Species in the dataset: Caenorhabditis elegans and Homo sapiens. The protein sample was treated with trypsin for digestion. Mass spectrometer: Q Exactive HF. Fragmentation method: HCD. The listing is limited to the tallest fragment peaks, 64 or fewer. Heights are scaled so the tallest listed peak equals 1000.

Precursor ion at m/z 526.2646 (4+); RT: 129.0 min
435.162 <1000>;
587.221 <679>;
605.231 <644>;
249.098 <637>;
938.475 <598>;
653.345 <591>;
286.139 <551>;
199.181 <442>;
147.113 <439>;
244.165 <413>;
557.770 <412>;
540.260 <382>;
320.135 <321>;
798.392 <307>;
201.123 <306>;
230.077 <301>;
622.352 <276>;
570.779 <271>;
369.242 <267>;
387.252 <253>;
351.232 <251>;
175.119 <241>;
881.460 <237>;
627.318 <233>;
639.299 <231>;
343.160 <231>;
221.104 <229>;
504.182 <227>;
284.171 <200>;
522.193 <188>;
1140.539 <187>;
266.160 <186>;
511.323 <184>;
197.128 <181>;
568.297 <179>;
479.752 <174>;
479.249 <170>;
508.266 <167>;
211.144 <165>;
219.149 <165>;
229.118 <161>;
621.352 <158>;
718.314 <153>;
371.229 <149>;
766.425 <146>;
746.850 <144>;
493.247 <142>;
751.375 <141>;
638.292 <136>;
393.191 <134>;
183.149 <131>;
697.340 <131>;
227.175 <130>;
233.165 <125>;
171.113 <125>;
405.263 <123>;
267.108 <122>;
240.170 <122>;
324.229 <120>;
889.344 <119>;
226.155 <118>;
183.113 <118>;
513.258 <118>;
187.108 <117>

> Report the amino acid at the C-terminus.
Lysine, symbol K.

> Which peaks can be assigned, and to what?
| m/z | ion |
|---|---|
| 435.162 | b4+ |
| 605.231 | b6-H2O+ |
| 249.098 | b2+ |
| 147.113 | y1+ |
| 320.135 | b3+ |
| 798.392 | y6+ |
| 570.779 | y9++ |
| 627.318 | y10++ |
| 343.160 | int IDN |
| 221.104 | a2+ |
| 504.182 | b5-H2O+ |
| 284.171 | y2+ |
| 522.193 | b5+ |
| 1140.539 | y9+ |
| 266.160 | y2-H2O+ |
| 568.297 | y4+ |
| 718.314 | b7-H2O+ |
| 697.340 | y5+ |
| 513.258 | y8++ |

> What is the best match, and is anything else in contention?
[-17.0265]-QHADSTIIIDNLTEHFHK [0.99]

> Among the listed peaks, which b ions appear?
b2, b3, b4 and b5.

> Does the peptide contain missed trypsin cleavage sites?
No missed sites.

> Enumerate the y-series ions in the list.
y1, y2, y4, y5, y6, y8, y9 and y10.